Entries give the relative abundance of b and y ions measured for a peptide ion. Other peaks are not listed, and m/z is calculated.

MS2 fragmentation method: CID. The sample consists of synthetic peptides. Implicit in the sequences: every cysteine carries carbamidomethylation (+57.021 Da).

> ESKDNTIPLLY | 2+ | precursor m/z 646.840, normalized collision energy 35
182.081 10 y1
295.165 110 y2
408.249 20 y3
443.219 10 b8 2+
460.204 10 b4
499.761 60 b9 2+
505.302 999 y4
538.803 50 y9 2+
556.303 649 b10 2+
574.247 30 b5
582.319 20 y10 2+
618.386 70 y5
675.294 20 b6
719.434 10 y6
788.378 500 b7
885.431 20 b8
998.515 160 b9
1111.599 130 b10

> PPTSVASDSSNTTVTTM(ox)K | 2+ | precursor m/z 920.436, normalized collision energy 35
482.261 222 b5
496.244 444 y4
553.298 222 b6
595.312 111 y5
640.330 111 b7
696.360 111 y6
755.357 999 b8
871.909 222 y17 2+
911.450 555 y8
1043.464 111 b11
1085.514 777 y10
1200.541 222 y11
1287.573 444 y12
1344.628 444 b14
1358.610 555 y13
1445.675 111 b15

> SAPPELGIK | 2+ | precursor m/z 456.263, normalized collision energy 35
159.076 20 b2
377.229 999 y7 2+
656.398 20 y6
753.451 100 y7

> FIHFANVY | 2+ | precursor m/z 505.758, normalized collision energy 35
182.081 809 y1
261.160 50 b2
281.150 60 y2
375.682 30 y6 2+
395.193 10 y3
398.219 40 b3
415.221 270 b7 2+
432.224 10 y7 2+
466.230 30 y4
545.287 20 b4
613.298 20 y5
616.324 50 b5
730.367 140 b6
750.357 20 y6
829.436 999 b7

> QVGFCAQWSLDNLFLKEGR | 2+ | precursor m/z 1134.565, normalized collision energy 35
361.183 80 y3
432.224 100 b4
489.278 120 y4
546.296 30 y9 2+
602.362 150 y5
663.292 30 b6
739.394 10 y12 2+
749.430 210 y6
791.350 30 b7
803.423 20 y13 2+
838.941 70 y14 2+
862.515 110 y7
918.957 140 y15 2+
976.557 999 y8
977.430 470 b8
992.491 70 y16 2+
1018.999 20 b17 2+
1021.002 400 y17 2+
1047.509 210 b18 2+
1070.536 140 y18 2+
1091.584 290 y9
1177.546 20 b10
1204.668 150 y10
1291.700 410 y11
1292.573 380 b11
1477.780 340 y12
1519.700 20 b13
1605.838 80 y13
1666.768 20 b14
1676.875 70 y14
1779.852 30 b15
1836.906 40 y15
1907.947 10 b16

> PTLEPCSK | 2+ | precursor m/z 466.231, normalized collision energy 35
199.108 210 b2
234.145 20 y2
312.192 40 b3
417.705 10 y7 2+
441.234 300 b4
491.228 639 y4
620.271 300 y5
698.318 30 b6
733.355 999 y6
785.350 20 b7
834.403 330 y7

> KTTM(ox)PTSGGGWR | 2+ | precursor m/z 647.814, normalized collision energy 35
475.241 50 y4
532.263 999 y5
533.243 120 y10 2+
583.767 20 y11 2+
619.295 30 y6
817.395 220 y8
820.387 10 b8
964.431 30 y9
1065.478 60 y10
1120.509 10 b11
1166.526 60 y11

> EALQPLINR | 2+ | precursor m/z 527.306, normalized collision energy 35
175.119 10 y1
201.087 30 b2
289.162 120 y2
314.171 50 b3
370.724 30 y6 2+
402.246 50 y3
427.266 70 y7 2+
442.230 160 b4
515.330 30 y4
612.383 999 y5
740.441 90 y6
765.451 30 b7
853.525 20 y7

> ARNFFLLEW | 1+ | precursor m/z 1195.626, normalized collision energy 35
489.257 20 b4
636.325 70 b5
749.409 100 b6
862.493 170 b7
991.536 999 b8
1124.589 20 y8

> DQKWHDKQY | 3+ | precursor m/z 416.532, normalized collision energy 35
182.081 60 y1
244.093 40 b2
310.140 10 y2
345.664 20 y5 2+
348.167 30 b5 2+
372.188 999 b3
438.235 40 y3
438.704 70 y6 2+
469.728 40 b7 2+
502.751 260 y7 2+
533.757 110 b8 2+
553.262 50 y4
558.267 60 b4
566.780 30 y8 2+
695.326 10 b5

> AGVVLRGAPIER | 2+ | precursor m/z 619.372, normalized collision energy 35
175.119 70 y1
228.134 160 b3
304.162 30 y2
327.203 100 b4
399.733 30 y7 2+
411.253 40 b9 2+
417.246 10 y3
440.287 70 b5
456.275 30 y8 2+
505.809 90 y9 2+
514.298 280 y4
532.317 60 b11 2+
555.343 70 y10 2+
583.854 60 y11 2+
585.336 120 y5
596.388 320 b6
642.357 829 y6
653.409 60 b7
724.446 470 b8
798.458 30 y7
821.499 30 b9
911.542 10 y8
934.583 300 b10
1063.626 999 b11

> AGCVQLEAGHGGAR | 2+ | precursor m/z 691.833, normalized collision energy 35
246.156 20 y2
289.096 210 b3
303.178 70 y3
360.199 400 y4
388.165 150 b4
434.225 30 y9 2+
497.258 310 y5
498.254 140 y10 2+
516.224 110 b5
540.748 10 b11 2+
547.789 250 y11 2+
554.279 739 y6
569.259 10 b12 2+
604.777 10 b13 2+
625.316 919 y7
627.804 240 y12 2+
629.308 230 b6
656.315 170 y13 2+
754.359 999 y8
758.350 170 b7
829.387 170 b8
867.443 899 y9
886.409 100 b9
995.502 809 y10
1023.468 350 b10
1080.489 100 b11
1094.570 150 y11
1137.511 40 b12
1208.548 90 b13

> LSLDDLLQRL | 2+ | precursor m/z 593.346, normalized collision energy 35
201.123 82 b2
288.203 205 y2
314.207 27 b3
379.232 14 y6 2+
416.262 383 y3
429.234 123 b4
493.287 315 y8 2+
527.798 999 b9 2+
529.346 301 y4
536.803 41 y9 2+
544.261 110 b5
642.430 96 y5
657.345 27 b6
757.457 219 y6
770.429 164 b7
872.484 137 y7
898.488 82 b8
985.568 150 y8
1054.589 27 b9

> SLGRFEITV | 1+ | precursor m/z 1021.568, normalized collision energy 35
332.218 10 y3
414.246 300 b4
461.261 10 y4
561.314 130 b5
608.329 30 y5
690.357 999 b6
764.430 90 y6
803.441 370 b7
821.452 230 y7
904.489 440 b8
934.536 20 y8